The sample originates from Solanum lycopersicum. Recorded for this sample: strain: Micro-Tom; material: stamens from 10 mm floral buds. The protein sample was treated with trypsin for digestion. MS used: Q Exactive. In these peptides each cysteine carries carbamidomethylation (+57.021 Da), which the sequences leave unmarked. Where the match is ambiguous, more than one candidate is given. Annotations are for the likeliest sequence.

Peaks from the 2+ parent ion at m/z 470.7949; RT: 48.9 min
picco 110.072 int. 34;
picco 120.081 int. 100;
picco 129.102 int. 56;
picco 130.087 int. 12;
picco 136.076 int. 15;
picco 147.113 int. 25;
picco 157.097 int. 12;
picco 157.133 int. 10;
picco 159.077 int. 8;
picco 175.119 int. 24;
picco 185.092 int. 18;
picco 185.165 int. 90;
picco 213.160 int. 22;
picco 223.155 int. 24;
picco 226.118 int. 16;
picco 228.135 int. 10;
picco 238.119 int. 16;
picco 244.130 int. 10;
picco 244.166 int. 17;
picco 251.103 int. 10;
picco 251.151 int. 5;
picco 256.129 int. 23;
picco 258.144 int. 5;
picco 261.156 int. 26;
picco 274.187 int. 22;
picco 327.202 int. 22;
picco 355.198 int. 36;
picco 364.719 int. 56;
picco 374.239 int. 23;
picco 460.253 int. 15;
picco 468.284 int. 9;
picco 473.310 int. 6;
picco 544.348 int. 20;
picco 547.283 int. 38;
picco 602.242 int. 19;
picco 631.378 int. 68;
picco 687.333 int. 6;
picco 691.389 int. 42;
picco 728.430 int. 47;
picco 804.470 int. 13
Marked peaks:
  129.102 y1-H2O
  130.087 y1-NH3
  147.113 y1
  157.097 int. PS-CO
  159.077 int. SA
  185.092 int. PS
  185.165 a2
  213.160 b2
  228.135 int. LN
  238.119 int. PSA-H2O
  244.130 y2-NH3
  256.129 int. PSA
  258.144 int. SAV
  261.156 y2
  327.202 int. VLN
  355.198 int. VPSA
  364.719 y7 2+
  374.239 y3
  468.284 b5
  473.310 y4
  544.348 y5
  631.378 y6
  728.430 y7
Leading candidate: LVPSAVLNK - 99%
Monoisotopic mass: 939.5753 Da
Precursor mass error: -0.1 ppm
Explained intensity: 60%
Bond coverage: 7 of 8
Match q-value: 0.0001
Neutral mass: 939.575 Da